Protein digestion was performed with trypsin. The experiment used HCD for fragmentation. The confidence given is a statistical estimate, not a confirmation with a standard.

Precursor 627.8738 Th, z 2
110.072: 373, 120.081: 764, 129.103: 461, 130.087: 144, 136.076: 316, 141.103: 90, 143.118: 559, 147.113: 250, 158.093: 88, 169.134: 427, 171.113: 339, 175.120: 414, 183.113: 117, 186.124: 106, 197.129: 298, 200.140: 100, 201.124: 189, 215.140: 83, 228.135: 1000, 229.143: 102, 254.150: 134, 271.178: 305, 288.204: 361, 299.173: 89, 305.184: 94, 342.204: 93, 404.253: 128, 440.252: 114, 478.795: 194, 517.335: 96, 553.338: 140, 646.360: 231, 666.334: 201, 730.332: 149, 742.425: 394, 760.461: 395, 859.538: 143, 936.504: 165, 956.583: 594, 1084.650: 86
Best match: GIGAPVGSVIVGTK - 99%
PTMs: none | Theoretical neutral mass: 1253.7343 Da | Error: -1.0 ppm | Explained intensity: 58% | Bond coverage: 8 of 13 | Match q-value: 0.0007 | Neutral mass: 1253.733 Da
Peaks accounted for:
110.072: 373 [?], 120.081: 764 [?], 129.103: 461 [y(1)-H2O], 130.087: 144 [y(1)-NH3], 136.076: 316 [?], 141.103: 90 [?], 143.118: 559 [a(2)], 147.113: 250 [y(1)], 158.093: 88 [?], 169.134: 427 [int(PV-CO)], 171.113: 339 [b(2)], 175.120: 414 [?], 183.113: 117 [?], 186.124: 106 [?], 197.129: 298 [int(PV)], 200.140: 100 [a(3)], 201.124: 189 [?], 215.140: 83 [?], 228.135: 1000 [b(3)], 229.143: 102 [?], 254.150: 134 [int(PVG)], 271.178: 305 [a(4)], 288.204: 361 [?], 299.173: 89 [b(4)], 305.184: 94 [y(3)], 342.204: 93 [?], 404.253: 128 [y(4)], 440.252: 114 [int(PVGSV)], 478.795: 194 [y(10)++], 517.335: 96 [y(5)], 553.338: 140 [int(PVGSVI)], 646.360: 231 [?], 666.334: 201 [?], 730.332: 149 [?], 742.425: 394 [?], 760.461: 395 [y(8)], 859.538: 143 [?], 936.504: 165 [?], 956.583: 594 [y(10)], 1084.650: 86 [y(12)]